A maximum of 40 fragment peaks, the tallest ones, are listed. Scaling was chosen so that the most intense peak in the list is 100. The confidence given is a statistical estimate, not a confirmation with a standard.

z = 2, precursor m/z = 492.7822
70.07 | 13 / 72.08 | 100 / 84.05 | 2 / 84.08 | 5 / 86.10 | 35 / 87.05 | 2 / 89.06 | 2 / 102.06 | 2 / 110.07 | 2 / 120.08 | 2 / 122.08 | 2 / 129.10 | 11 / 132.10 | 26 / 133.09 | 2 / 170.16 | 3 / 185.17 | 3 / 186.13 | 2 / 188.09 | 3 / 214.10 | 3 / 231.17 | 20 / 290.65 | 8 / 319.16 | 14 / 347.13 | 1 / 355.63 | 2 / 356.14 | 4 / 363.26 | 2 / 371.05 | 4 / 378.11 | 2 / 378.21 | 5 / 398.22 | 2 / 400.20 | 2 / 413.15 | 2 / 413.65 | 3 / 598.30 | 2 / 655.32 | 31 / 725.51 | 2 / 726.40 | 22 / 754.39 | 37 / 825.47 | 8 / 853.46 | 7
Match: RENPTGVVL
Est. probability: 99%
PTMs: none; Chemical formula: C42H73N13O14; Precursor mass error: +10.0 ppm; Intensity explained: 83%; Neutral mass: 983.550 Da; Order not shown by the fragments: R1-N3, P4-T5
Identified fragments: 70.07 immonium P, 72.08 immonium V, 84.05 immonium E-H2O, 86.10 immonium L/I, 102.06 immonium E, 132.10 y1+, 231.17 y2+, 290.65 b5-H2O++, 319.16 b6-H2O++, 400.20 b3+, 598.30 b5+, 655.32 b6+, 726.40 a7+, 754.39 b7+, 825.47 a8+, 853.46 b8+

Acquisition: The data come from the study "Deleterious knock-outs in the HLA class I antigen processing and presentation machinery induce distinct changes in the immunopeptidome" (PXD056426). The sample was sourced from Homo sapiens. Conditions of this sample: strain: HAP1; material: cultured cells; extract: HLA class I immunopeptides (W6/32 immunoprecipitation). Keep in mind that nobody digested this sample with a protease before measuring it. How were the spectra acquired? On Q Exactive HF, using HCD.